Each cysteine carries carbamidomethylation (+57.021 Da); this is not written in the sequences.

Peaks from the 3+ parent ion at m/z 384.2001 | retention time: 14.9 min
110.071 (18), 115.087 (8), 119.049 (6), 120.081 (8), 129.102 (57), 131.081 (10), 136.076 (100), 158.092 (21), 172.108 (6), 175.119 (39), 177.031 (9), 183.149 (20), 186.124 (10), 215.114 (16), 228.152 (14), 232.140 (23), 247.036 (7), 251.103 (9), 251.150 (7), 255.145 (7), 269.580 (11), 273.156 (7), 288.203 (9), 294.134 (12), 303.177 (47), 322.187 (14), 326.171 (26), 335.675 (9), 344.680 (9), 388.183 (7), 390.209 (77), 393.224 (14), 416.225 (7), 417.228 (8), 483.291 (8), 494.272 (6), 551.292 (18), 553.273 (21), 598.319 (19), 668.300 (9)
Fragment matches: 175.119 -> y1; 303.177 -> y2; 390.209 -> b3; 158.092 -> y1-NH3; 120.081 -> imm. F
Putative peptide: IFEVNASSQR
Certainty: 90%
Modified residues: none
Theoretical neutral mass: 1149.5778 Da
Error: +0.6 ppm
Share of listed intensity explained: 26%
Bond coverage: 3 of 9

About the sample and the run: Peptides were generated by digestion with trypsin. Instrument and fragmentation method: LTQ Orbitrap Velos, HCD.